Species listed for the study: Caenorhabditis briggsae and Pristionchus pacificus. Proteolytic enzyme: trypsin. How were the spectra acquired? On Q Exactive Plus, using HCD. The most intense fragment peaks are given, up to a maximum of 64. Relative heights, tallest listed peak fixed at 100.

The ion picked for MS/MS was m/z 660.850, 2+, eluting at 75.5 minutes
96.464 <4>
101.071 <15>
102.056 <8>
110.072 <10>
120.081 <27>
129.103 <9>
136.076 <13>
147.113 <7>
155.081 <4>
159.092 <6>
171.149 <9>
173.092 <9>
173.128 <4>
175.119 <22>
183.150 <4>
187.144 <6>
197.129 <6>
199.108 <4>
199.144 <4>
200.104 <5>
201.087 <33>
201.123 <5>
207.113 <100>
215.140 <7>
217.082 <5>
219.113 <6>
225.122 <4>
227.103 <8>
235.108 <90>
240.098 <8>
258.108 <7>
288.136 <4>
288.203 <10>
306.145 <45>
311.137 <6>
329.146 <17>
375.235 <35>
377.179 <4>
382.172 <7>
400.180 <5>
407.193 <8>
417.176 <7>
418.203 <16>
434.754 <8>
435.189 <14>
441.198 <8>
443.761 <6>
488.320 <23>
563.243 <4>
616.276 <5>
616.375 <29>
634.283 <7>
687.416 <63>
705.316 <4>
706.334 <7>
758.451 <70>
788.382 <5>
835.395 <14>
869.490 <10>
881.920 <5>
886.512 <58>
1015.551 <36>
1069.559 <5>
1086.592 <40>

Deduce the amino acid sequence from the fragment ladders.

Precursor: m/z 660.850; charge: 2+; neutral mass: 1319.685 Da.

Beginning at water plus a proton (19.018), read the y ions from the C-terminus:
y1 175.119: +156.101 = R
y2 288.203: +113.084 = L/I
y3 375.235: +87.032 = S
y4 488.320: +113.085 = L/I
y5 616.375: +128.055 = Q
y6 687.416: +71.041 = A
y7 758.451: +71.035 = A
y8 886.512: +128.061 = Q
y9 1015.551: +129.039 = E
y10 1086.592: +71.041 = A
Between the last y ion and the whole peptide (MH+): 234.10 = perhaps A + Y, or F + S, or H + P (order unknown)

For the b series, read from the N-terminus and start from a proton (1.007):
b2 235.108: +234.101 = perhaps A + Y, or F + S, or H + P (order unknown)
b3 306.145: +71.037 = A
b4 435.189: +129.044 = E
b5 563.243: +128.054 = Q
b6 634.283: +71.040 = A
b7 705.316: +71.033 = A

So far the sequence reads [gap 234.101]AEQAAQLSLR, with masses in place of the unread parts. Any L could be I.

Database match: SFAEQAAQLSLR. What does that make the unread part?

234.101 Da is SF, whose residues add up to 234.100.
Its calculated mass is 1319.683 Da, and the precursor gives 1319.685.

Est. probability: 99%
Fragment matches: imm Q (101.07), imm E (102.06), imm F (120.08), int(AE-CO) (173.09), int(LS-CO) (173.13), y1 (175.12), int(QA) (200.10), int(AE) (201.09), int(LS) (201.12), a2 (207.11), int(FA) (219.11), b2 (235.11), int(EQ-H2O) (240.10), int(EQ) (258.11), b3-H2O (288.14), y2 (288.20), b3 (306.15), int(AEQ-H2O) (311.14), int(AEQ) (329.15), y3 (375.24), int(AEQA) (400.18), a4 (407.19), b4-H2O (417.18), y8-H2O 2+ (434.75), b4 (435.19), y8 2+ (443.76), y4 (488.32), b5 (563.24), b6-H2O (616.28), y5 (616.38), b6 (634.28), y6 (687.42), b7 (705.32), y7 (758.45), y8-NH3 (869.49), y8 (886.51), y9 (1015.55), y10-NH3 (1069.56), y10 (1086.59)